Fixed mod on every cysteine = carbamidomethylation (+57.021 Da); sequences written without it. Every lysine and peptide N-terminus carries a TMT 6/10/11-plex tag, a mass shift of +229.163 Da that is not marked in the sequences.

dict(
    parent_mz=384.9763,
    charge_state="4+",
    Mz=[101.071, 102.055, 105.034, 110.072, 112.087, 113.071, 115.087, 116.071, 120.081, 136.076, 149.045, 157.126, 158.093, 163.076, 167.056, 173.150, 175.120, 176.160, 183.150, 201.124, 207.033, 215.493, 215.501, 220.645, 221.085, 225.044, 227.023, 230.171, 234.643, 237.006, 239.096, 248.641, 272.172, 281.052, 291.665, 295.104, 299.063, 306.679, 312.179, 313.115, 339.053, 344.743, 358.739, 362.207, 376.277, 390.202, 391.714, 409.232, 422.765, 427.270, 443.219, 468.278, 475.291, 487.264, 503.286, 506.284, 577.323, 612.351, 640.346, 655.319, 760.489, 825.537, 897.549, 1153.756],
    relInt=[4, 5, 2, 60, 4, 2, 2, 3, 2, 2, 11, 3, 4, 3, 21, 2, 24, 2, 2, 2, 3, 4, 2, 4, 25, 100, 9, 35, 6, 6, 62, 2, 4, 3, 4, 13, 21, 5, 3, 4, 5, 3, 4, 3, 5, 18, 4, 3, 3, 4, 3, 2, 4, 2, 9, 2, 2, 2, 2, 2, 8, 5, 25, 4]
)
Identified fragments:
175.120  y1 +R
760.489  y4 +EVK
897.549  y5 +H
390.202  b1 +C
503.286  b2 +L
640.346  b3 +H
158.093  y1-NH3
362.207  a1
475.291  a2
612.351  a3
102.055  imm E
110.072  imm H
112.087  imm R-NH3
230.171  whole tag
Call: CLHHEVKR
Probability: 0.98
Next best: -
Backbone bonds with an ion: 5 of 7
Protein: Rab GTPase-binding effector protein 2 (RABEP2, Q9H5N1)
Species: Homo sapiens
Residues the ladder does not order: E5-K7

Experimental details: The specimen is from Homo sapiens. Recorded for this sample: strain: iPSC line with NKX2-1 GFP and SFTPC tdTomato reporters; material: iPSC-derived alveolar epithelial type 2 cells; genotype: doxycycline-inducible KRAS G12D in AAVS1; extract: whole proteome; tmt mix: doxycycline vs vehicle. Proteolytic enzyme: trypsin. Tandem mass spectra were obtained on Q Exactive HF-X. These are deconvoluted peaks, so an ion of higher charge, the precursor included, can appear at its 1+ m/z.